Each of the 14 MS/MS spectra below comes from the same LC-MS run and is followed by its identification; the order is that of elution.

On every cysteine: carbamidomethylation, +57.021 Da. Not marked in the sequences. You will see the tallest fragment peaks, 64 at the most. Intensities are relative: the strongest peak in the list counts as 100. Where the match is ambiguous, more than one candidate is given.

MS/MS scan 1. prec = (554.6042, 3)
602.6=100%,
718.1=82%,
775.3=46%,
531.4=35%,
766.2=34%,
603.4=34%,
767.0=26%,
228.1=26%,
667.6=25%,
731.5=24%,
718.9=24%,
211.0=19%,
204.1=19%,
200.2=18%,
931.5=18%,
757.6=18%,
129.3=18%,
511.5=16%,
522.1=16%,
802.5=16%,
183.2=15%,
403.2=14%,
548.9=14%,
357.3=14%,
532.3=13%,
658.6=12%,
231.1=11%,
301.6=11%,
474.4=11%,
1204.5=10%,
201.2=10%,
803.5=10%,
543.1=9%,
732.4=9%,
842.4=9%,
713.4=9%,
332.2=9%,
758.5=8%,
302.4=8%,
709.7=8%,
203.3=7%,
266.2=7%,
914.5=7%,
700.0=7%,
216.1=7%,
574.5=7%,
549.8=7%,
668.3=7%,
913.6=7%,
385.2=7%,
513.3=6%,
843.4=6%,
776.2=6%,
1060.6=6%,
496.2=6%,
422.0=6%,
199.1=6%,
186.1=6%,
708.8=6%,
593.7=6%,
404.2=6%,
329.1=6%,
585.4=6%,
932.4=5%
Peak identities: 204.1 is y2 +GK, 332.2 is y3 +K, 403.2 is y4 +A, 474.4 is y5 +A, 531.4 is y6 +G, 266.2 is y6^2+, 802.5 is y9 +AEA, 1204.5 is y13, 667.6 is y14^2+ +E, 718.1 is y15^2+ +T, 775.3 is y16^2+ +N, 228.1 is b2 +IN, 329.1 is b3 +T, 186.1 is y2-18, 513.3 is y6-18, 658.6 is y14-18^2+, 766.2 is y16-18^2+, 211.0 is b2-17, 842.4 is b8-18, 422.0 is b8-18^2+, 200.2 is a2, 602.6 is y7 or y13^2+, 713.4 is b7-18 or y8-18, 731.5 is y8 or b7, 931.5 is y10 or b9, 548.9 is precursor-18^3+, 532.3 is y6 isotope, 803.5 is y9 isotope
Interpretation: INTEGSEEAEAGAAKGK
Confidence in the match: firm
Modified residues: none
Protein: Ferritin-like domain-containing protein (KEC54_20385, A0AAX3WBF3)
Protein positions: 158-174
Observed mass: 1660.791 Da

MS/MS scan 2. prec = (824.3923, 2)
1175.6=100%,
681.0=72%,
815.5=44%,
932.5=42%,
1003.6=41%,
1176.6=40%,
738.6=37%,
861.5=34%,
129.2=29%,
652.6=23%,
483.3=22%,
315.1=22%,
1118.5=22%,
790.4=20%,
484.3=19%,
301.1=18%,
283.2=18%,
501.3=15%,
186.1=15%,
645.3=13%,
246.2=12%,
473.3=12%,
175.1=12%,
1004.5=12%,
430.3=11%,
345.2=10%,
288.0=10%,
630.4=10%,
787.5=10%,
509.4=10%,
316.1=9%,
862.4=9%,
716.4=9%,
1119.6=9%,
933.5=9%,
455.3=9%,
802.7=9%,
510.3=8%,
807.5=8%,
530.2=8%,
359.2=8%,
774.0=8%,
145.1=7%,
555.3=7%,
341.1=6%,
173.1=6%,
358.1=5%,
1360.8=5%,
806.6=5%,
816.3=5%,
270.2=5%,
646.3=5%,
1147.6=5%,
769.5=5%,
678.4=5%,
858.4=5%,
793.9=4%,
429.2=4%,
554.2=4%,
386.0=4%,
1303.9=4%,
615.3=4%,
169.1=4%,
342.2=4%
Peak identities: 175.1 is y1 +R, 246.2 is y2 +A, 359.2 is y3 +I, 430.3 is y4 +A, 501.3 is y5 +A, 630.4 is y6 +E, 790.4 is y7 +C, 861.5 is y8 +A, 932.5 is y9 +A, 1003.6 is y10 +A, 1118.5 is y11 +D, 1175.6 is y12 +G, 652.6 is y13^2+ +K, 1360.8 is y14 +G, 681.0 is y14^2+, 738.6 is y15^2+ +D, 774.0 is y16^2+ +A, 173.1 is b2 +TA, 345.2 is b4 +DG, 473.3 is b5 +K, 530.2 is b6 +G, 645.3 is b7 +D, 716.4 is b8 +A, 787.5 is b9 +A, 858.4 is b10 +A, 1147.6 is b12 +CE, 483.3 is y5-18, 270.2 is b3-18, 455.3 is b5-18, 769.5 is b9-18, 145.1 is a2, 815.5 is precursor-18^2+, 646.3 is b7 isotope, 862.4 is y8 isotope, 933.5 is y9 isotope, 1004.5 is y10 isotope, 1119.6 is y11 isotope, 1176.6 is y12 isotope
Interpretation: TADGKGDAAACEAAIAR
Confidence in the match: firm
Modified residues: only the fixed ones
Observed mass: 1646.770 Da

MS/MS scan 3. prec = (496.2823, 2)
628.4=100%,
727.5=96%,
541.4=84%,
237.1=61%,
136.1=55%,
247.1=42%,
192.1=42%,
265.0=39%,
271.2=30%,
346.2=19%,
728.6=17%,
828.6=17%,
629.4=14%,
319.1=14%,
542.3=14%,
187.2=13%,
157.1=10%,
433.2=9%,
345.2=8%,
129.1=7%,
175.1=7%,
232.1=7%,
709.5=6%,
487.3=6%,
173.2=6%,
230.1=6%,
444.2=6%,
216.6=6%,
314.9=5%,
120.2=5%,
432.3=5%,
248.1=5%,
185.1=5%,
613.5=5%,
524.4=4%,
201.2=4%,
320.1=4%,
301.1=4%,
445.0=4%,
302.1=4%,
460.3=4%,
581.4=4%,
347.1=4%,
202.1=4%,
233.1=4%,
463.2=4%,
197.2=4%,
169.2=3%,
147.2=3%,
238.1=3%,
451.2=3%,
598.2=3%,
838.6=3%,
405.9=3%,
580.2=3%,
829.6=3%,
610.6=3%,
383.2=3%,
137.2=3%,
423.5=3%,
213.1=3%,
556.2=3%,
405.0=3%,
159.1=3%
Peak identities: 175.1 is y1 +R, 232.1 is y2 +G, 345.2 is y3 +I, 541.4 is y5 +PV, 271.2 is y5^2+, 628.4 is y6 +S, 727.5 is y7 +V, 828.6 is y8 +T, 265.0 is b2 +YT, 451.2 is b4 +VS, 157.1 is y1-18, 709.5 is y7-18, 247.1 is b2-18, 346.2 is b3-18, 433.2 is b4-18, 237.1 is a2, 542.3 is y5 isotope, 728.6 is y7 isotope, 829.6 is y8 isotope
Interpretation: YTVSPVIGR
Confidence in the match: firm
Modified residues: none
Protein: Alpha/beta hydrolase (KEC54_00270, A0AAX3WH99)
Protein positions: 198-206
Observed mass: 990.550 Da

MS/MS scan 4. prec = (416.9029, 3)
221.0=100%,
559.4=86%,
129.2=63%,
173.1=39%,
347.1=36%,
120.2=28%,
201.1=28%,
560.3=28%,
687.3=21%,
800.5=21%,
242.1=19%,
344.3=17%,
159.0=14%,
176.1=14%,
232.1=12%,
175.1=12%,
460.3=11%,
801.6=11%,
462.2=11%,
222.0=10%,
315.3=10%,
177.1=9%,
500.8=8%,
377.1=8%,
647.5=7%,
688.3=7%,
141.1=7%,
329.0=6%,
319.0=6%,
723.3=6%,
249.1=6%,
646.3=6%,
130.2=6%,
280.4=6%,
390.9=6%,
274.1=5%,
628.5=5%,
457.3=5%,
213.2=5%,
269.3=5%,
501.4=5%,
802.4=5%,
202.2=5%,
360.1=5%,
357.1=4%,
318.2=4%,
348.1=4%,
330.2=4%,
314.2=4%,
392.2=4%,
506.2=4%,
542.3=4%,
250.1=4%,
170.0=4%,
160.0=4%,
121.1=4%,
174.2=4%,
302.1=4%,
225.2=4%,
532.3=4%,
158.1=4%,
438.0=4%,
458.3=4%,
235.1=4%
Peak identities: 175.1 is y1 +R, 347.1 is y3 +AT, 462.2 is y4 +D, 559.4 is y5 +P, 687.3 is y6 +K, 344.3 is y6^2+, 800.5 is y7 +L, 457.3 is y8^2+ +I, 500.8 is y9^2+ +S, 249.1 is b2 +TF, 158.1 is y1-17, 221.0 is a2, 232.1 is y4^2+ or b2-17, 120.2 is Imm-F, 560.3 is y5 isotope, 688.3 is y6 isotope, 801.6 is y7 isotope
Interpretation: TFSILKPDATR
Confidence in the match: firm
Modified residues: none
Protein: Nucleoside diphosphate kinase (ndk, A9W4A4)
Protein positions: 6-16
Observed mass: 1247.687 Da

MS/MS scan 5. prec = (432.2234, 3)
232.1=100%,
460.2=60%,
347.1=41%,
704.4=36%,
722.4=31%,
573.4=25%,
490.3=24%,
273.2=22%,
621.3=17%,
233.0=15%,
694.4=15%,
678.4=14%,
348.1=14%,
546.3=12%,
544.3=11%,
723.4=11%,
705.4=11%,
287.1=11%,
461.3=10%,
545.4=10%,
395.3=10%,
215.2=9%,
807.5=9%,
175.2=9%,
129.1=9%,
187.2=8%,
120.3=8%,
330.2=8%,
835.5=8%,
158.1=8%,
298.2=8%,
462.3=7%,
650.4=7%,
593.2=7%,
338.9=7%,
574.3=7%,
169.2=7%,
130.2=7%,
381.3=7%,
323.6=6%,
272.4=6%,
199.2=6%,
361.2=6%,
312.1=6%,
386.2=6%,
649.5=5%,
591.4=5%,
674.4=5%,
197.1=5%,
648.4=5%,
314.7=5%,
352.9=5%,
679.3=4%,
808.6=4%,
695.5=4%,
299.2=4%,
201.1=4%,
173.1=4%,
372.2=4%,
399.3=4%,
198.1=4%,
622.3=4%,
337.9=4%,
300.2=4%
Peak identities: 175.2 is y1 +R, 232.1 is y2 +G, 347.1 is y3 +D, 460.2 is y4 +L, 573.4 is y5 +I, 674.4 is y6 +T, 337.9 is y6^2+, 361.2 is b3 +FRG, 490.3 is b4 +E, 621.3 is b5 +M, 722.4 is b6 +T, 835.5 is b7 +I, 215.2 is y2-17, 330.2 is y3-17, 287.1 is y5^2+ or b2-17, 461.3 is y4 isotope, 622.3 is b5 isotope, 723.4 is b6 isotope
Interpretation: FRGEMTILDGR
Confidence in the match: firm
Modified residues: none
Observed mass: 1293.648 Da

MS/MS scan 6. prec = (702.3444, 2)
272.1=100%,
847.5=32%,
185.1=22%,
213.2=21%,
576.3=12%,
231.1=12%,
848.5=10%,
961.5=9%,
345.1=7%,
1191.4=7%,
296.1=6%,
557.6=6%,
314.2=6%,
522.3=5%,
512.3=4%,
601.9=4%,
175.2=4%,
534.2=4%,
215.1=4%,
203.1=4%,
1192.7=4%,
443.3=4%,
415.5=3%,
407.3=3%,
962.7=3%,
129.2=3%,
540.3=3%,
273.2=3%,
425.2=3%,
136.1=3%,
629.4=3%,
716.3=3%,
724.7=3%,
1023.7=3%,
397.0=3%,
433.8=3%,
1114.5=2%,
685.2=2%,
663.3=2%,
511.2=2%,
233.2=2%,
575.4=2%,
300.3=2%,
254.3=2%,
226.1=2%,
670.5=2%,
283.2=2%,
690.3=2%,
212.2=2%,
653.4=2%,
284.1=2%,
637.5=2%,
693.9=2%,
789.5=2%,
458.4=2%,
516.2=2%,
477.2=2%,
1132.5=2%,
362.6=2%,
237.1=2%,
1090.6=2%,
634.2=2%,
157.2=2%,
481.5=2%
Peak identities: 175.2 is y1 +R, 272.1 is y2 +P, 534.2 is y4 +FD, 663.3 is y5 +E, 847.5 is y7 +PS, 961.5 is y8 +N, 1090.6 is y9 +E, 1191.4 is y10 +T, 213.2 is b2 +VL, 314.2 is b3 +T, 443.3 is b4 +E, 1132.5 is b10, 157.2 is y1-18, 254.3 is y2-18, 516.2 is y4-18, 425.2 is b4-18, 540.3 is b5-17, 1114.5 is b10-18, 185.1 is a2, 848.5 is y7 isotope, 962.7 is y8 isotope
Interpretation: VLTENPSEFDPR
Confidence in the match: firm
Modified residues: none
Protein: Fructose-1,6-bisphosphate aldolase (fba, A0A1S1NYK5)
Protein positions: 291-302
Observed mass: 1402.674 Da

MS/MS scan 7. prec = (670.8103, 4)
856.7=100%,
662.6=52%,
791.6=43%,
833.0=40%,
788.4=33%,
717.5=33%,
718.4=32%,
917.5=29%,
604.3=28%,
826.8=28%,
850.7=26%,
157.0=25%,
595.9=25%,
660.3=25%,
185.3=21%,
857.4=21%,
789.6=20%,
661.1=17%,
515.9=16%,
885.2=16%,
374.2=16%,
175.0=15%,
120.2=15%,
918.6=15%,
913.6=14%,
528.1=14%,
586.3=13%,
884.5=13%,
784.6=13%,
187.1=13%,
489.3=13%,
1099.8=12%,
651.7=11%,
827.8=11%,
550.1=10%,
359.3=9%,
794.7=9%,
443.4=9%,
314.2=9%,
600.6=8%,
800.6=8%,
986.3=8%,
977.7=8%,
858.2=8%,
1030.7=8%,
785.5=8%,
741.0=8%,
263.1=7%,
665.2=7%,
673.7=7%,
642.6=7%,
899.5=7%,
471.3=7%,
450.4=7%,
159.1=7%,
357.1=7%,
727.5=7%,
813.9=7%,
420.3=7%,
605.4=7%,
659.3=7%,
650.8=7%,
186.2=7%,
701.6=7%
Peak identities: 175.0 is y1 +R, 374.2 is y3 +AK, 489.3 is y4 +D, 604.3 is y5 +D, 717.5 is y6 +L, 359.3 is y6^2+, 788.4 is y7 +A, 917.5 is y8 +E, 515.9 is y9^2+ +L, 595.9 is y10^2+ +C, 660.3 is y11^2+ +E, 791.6 is y13^2+ +FD, 528.1 is y13^3+, 884.5 is y15^2+ +GE, 977.7 is y17^2+ +GE, 833.0 is y21^3+, 185.3 is b2 +IA, 314.2 is b3 +E, 727.5 is b6 +REQ, 784.6 is b7 +G, 913.6 is b8 +E, 550.1 is b10^2+ +GE, 471.3 is y4-18, 586.3 is y5-18, 899.5 is y8-18, 157.0 is a2 or y1-18, 120.2 is Imm-F, 605.4 is y5 isotope, 785.5 is b7 isotope, 789.6 is y7 isotope, 918.6 is y8 isotope
Interpretation: IAEREQGEGEFDECLEALDDAKR
Confidence in the match: firm
Modified residues: only the fixed ones
Observed mass: 2679.212 Da

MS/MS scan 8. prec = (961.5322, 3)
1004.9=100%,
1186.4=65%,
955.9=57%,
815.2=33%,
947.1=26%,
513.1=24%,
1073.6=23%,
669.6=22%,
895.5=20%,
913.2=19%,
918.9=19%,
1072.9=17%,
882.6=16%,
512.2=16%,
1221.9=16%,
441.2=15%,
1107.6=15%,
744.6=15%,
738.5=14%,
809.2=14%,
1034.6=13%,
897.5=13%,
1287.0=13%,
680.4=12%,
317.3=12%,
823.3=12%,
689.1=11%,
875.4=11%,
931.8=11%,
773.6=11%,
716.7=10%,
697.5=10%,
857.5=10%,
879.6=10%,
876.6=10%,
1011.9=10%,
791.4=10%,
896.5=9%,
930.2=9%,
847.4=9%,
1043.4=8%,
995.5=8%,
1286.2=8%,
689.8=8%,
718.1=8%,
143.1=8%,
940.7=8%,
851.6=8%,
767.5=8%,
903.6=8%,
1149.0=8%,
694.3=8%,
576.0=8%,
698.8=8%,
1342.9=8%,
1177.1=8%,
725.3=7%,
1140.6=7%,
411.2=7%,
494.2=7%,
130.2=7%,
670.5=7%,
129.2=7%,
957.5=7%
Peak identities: 317.3 is y3 +AVK, 513.1 is y10^2+, 1004.9 is y20^2+, 1073.6 is y21^2+ +H, 1186.4 is y23^2+ +PE, 791.4 is y23^3+, 815.2 is y24^3+ +A, 1286.2 is y25^2+ +E, 1342.9 is y26^2+ +I, 441.2 is b4, 512.2 is b5 +A, 738.5 is b7 +PE, 875.4 is b8 +H, 716.7 is b14^2+, 773.6 is b15^2+ +N, 930.2 is b18^2+ +VVD, 1107.6 is b21^2+ +KVK, 913.2 is b27^3+, 129.2 is y1-18, 130.2 is y1-17, 947.1 is y19-18^2+, 1177.1 is y23-18^2+, 494.2 is b5-18, 857.5 is b8-18, 1034.6 is b20-18^2+, 847.4 is a8, 669.6 is y7 or y13^2+, 823.3 is b16^2+ or b24^3+, 1221.9 is y24^2+ or y12-17
Interpretation: TPIEAPEHPPGSFANVVDKVKPGVVAVK
Confidence in the match: firm
Modified residues: none
Observed mass: 2881.575 Da

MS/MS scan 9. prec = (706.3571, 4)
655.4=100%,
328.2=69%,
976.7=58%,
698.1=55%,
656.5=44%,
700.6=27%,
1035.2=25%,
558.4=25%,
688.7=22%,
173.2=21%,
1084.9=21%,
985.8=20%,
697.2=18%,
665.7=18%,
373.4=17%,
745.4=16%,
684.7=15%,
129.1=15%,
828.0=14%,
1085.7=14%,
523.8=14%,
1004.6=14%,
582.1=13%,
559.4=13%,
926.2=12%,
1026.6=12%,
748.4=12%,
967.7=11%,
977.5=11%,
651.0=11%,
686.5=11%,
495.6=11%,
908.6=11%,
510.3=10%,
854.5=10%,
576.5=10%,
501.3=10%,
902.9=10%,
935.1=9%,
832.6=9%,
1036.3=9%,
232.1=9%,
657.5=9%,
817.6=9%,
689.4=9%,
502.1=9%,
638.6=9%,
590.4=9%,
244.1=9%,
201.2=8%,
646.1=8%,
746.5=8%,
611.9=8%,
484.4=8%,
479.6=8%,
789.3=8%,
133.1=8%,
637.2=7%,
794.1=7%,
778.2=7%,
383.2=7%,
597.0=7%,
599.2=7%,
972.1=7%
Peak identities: 501.3 is y5, 558.4 is y6 +G, 655.4 is y7 +P, 328.2 is y7^2+, 817.6 is b7, 935.1 is b18^2+, 985.8 is b19^2+ +T, 1035.2 is b20^2+ +V, 1084.9 is b21^2+ +V, 599.2 is b5-18, 976.7 is b19-18^2+, 656.5 is y7 isotope
Interpretation: SNRVCISLDAMGGDHGPTTVVPGAAIAR
Confidence in the match: good
Modified residues: only the fixed ones
Protein: Phosphate acyltransferase (plsX, A0AAX3WL12)
Protein positions: 2-29
Observed mass: 2821.399 Da

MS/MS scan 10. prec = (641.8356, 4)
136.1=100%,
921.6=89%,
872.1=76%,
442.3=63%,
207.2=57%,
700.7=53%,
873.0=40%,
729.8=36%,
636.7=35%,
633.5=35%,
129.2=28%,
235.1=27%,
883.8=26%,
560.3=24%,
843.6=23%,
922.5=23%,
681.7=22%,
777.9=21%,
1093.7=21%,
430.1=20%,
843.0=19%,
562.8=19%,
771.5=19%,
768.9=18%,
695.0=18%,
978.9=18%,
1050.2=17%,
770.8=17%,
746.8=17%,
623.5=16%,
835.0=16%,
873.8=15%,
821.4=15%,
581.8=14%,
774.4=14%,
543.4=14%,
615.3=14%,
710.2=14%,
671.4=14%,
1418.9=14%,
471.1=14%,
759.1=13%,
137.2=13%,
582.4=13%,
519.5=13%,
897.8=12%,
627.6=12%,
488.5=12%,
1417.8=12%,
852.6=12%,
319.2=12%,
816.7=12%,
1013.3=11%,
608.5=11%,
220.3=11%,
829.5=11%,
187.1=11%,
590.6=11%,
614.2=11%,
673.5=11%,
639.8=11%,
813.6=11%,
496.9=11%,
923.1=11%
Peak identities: 430.1 is y4, 673.5 is y6 +KD, 442.3 is y8^2+ +PI, 1417.8 is y14, 777.9 is y15^2+ +H, 843.6 is y16^2+ +M, 562.8 is y16^3+, 872.1 is y17^2+ +G, 581.8 is y17^3+, 921.6 is y18^2+ +V, 681.7 is y20^3+ +SI, 1050.2 is y21^2+ +G, 700.7 is y21^3+, 1093.7 is y22^2+ +S, 729.8 is y22^3+, 235.1 is b2 +YA, 187.1 is y2-17, 207.2 is a2, 136.1 is Imm-Y
Interpretation: YAGSSGSIVGMHTFGASAPIKDLLGK
Confidence in the match: firm
Modified residues: none
Protein: Transketolase (tkt, A0AAX3WE77)
Protein positions: 645-670
Observed mass: 2563.313 Da

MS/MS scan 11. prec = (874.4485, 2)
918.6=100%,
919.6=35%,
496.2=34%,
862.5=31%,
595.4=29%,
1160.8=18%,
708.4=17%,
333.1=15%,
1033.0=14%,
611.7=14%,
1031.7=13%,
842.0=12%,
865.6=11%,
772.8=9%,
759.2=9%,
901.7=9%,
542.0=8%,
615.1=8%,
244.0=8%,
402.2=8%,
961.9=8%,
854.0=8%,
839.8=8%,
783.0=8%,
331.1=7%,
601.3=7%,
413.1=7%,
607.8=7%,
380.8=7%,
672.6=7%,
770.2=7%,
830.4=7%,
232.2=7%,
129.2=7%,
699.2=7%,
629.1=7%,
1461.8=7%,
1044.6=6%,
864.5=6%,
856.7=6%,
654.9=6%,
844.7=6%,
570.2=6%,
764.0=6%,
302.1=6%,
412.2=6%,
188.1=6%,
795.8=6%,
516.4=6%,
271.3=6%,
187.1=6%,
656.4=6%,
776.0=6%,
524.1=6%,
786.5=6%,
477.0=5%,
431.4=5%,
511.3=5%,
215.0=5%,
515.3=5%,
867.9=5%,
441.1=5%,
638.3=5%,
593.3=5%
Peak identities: 232.2 is y2 +GR, 333.1 is y3 +T, 496.2 is y4 +Y, 595.4 is y5 +V, 708.4 is y6 +I, 918.6 is y8 +PI, 1031.7 is y9 +L, 516.4 is y9^2+, 1160.8 is y10 +E, 1461.8 is y13 +DGE, 402.2 is b4, 830.4 is b8, 570.2 is b6-18, 865.6 is precursor-18^2+, 919.6 is y8 isotope
Interpretation: ASQDGEELPIIVYTGR
Confidence in the match: firm
Modified residues: none
Observed mass: 1746.882 Da

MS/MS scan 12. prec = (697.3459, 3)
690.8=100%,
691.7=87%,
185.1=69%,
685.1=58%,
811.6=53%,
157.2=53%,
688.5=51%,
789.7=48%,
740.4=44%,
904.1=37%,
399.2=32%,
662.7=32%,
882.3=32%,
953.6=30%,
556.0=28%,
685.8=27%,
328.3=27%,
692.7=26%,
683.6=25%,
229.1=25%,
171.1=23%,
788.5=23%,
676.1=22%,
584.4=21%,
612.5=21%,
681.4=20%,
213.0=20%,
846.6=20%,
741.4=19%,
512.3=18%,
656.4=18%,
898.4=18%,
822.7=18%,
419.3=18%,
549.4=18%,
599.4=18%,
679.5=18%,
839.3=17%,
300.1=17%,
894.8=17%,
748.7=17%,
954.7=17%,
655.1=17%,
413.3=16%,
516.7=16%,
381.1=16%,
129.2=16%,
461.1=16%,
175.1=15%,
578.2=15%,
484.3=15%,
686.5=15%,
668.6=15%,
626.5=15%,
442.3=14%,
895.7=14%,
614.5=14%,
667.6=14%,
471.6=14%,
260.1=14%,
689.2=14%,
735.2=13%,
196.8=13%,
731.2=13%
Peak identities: 175.1 is y1 +R, 898.4 is y7, 626.5 is y10^2+ +ESH, 690.8 is y11^2+ +E, 461.1 is y11^3+, 740.4 is y12^2+ +V, 789.7 is y13^2+ +V, 846.6 is y14^2+ +L, 904.1 is y15^2+ +D, 953.6 is y16^2+ +V, 185.1 is b2 +AL, 399.2 is b4 +VD, 512.3 is b5 +L, 839.3 is b8 +VVE, 157.2 is a2
Interpretation: ALVDLVVEESHTCYLGER
Confidence in the match: firm
Modified residues: only the fixed ones
Protein: 7-cyano-7-deazaguanine synthase (queC, A9W222)
Protein positions: 194-211
Observed mass: 2089.016 Da

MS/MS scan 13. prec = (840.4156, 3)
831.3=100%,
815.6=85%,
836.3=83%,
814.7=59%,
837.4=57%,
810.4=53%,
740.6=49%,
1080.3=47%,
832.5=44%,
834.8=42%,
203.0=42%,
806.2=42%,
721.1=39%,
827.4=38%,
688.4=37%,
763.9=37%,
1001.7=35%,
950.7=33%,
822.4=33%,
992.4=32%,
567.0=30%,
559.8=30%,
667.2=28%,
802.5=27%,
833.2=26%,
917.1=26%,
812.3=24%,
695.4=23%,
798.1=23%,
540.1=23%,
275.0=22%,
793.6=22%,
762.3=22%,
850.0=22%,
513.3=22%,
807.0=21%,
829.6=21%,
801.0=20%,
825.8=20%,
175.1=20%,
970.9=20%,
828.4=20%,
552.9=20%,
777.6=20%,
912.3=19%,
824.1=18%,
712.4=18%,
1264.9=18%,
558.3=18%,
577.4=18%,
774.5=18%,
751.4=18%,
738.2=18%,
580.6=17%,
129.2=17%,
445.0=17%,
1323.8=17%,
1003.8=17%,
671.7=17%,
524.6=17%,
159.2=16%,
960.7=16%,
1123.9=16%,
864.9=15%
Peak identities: 275.0 is y2 +KK, 558.3 is y4 +PW, 774.5 is y6 +SE, 960.7 is y8 +SV, 524.6 is y9^2+ +S, 1323.8 is y11 +YL, 763.9 is y13^2+ +TT, 950.7 is y16^2+ +NIF, 1080.3 is y19^2+ +GTT, 1123.9 is y20^2+ +S, 203.0 is b2 +SD, 824.1 is b16^2+, 917.1 is b18^2+ +VS, 175.1 is a2, 834.8 is precursor-18^3+, 159.2 is Imm-W
Interpretation: SDASGTTNIFTTYLSSVSEPWKK
Confidence in the match: firm
Modified residues: none
Observed mass: 2518.225 Da

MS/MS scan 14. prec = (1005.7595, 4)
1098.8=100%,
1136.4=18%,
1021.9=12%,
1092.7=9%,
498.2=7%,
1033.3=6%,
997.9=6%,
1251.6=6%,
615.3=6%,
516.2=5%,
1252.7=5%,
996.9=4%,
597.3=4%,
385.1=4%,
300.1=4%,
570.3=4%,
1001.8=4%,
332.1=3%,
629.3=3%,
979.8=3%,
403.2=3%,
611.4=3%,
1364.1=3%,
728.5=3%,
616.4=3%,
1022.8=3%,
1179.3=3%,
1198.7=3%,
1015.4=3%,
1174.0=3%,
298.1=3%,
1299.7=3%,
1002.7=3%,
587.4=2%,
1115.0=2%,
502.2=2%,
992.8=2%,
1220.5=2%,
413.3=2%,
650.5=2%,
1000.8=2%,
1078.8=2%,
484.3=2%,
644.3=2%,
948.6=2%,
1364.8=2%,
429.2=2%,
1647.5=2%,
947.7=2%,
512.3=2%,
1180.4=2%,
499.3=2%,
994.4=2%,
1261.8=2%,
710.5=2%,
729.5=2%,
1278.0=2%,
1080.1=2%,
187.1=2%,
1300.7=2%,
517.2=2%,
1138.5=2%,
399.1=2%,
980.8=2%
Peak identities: 1198.7 is y13, 1299.7 is y14 +T, 1021.9 is y21^2+, 1136.4 is y34^3+, 187.1 is b2 +VS, 502.2 is b5 +EDA, 615.3 is b6 +L, 728.5 is b7 +I, 298.1 is b3-18, 484.3 is b5-18, 597.3 is b6-18, 403.2 is a4, 1092.7 is y33-17^3+ or y33-18^3+, 616.4 is b6 isotope, 1300.7 is y14 isotope
Interpretation: VSEDALIPVGAEITADHFIPGQFVDVTGTSTGKGFAGGMK
Confidence in the match: good
Modified residues: none
Protein: Large ribosomal subunit protein uL3 (rplC, A9W4Q1)
Protein positions: 85-124
Observed mass: 4019.009 Da

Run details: The sample originates from Methylorubrum extorquens PA1. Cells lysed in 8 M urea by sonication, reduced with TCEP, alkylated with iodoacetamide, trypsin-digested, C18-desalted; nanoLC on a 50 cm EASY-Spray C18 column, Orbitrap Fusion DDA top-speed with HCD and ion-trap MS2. Sample details: strain: PA1; material: bacterial cells; setting: in planta (Arabidopsis thaliana phyllosphere). The protein sample was treated with trypsin for digestion. Instrument and fragmentation method: Orbitrap Fusion, HCD. Fragment masses are of low resolution, good to about 0.5 m/z.